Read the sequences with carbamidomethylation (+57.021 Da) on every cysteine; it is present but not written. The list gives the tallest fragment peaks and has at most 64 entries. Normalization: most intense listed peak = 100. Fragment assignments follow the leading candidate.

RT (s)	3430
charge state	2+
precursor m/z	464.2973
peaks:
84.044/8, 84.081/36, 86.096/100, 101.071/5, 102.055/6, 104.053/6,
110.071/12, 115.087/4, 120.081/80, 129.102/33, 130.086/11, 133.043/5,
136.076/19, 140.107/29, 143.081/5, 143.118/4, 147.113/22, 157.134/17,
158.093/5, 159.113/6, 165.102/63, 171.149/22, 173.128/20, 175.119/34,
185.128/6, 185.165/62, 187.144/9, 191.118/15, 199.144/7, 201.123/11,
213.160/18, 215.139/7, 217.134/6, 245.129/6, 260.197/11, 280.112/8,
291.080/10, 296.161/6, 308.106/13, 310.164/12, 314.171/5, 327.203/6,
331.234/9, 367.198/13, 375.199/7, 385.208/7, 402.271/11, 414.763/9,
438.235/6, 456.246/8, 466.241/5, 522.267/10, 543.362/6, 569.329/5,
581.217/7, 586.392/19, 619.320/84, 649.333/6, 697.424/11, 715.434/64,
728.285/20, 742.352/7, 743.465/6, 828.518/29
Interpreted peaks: {"y1": 147.113, "y2": 260.197, "y3": 331.234, "y4": 402.271, "y5": 586.392, "y6": 715.434, "y7": 828.518, "y7^2+": 414.763, "b2": 213.160, "y1-H2O": 129.102, "y1-NH3": 130.086, "y6-H2O": 697.424, "a2": 185.165, "int K[+56.0262]AA": 327.203, "int EK[+56.0262]A-H2O": 367.198, "int EK[+56.0262]A": 385.208, "int EK[+56.0262]AA": 456.246, "imm(E-H2O)": 84.044, "imm(K-NH3)": 84.081, "imm(L/I)": 86.096, "imm(E)": 102.055}
Possible sequences:
1. VLEK[+56.0262]AALK	0.90
Modified residues: propionylation on K4
Theoretical neutral mass: 926.5801 Da
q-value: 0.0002
From protein: Saccharopine dehydrogenase-like oxidoreductase (SCCPDH, Q8NBX0)
Protein positions: 55-62
Observed mass: 926.580 Da
Stretches of unproven order: none

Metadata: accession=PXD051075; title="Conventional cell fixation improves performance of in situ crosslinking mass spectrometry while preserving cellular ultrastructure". The study's record names Escherichia coli and Homo sapiens. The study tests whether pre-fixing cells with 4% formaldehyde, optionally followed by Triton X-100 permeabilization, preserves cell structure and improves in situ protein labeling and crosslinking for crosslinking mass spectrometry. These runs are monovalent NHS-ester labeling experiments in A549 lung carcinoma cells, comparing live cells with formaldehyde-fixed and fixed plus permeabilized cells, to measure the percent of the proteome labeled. Protease for the digest: trypsin. Which instrument and fragmentation? Orbitrap Eclipse and HCD.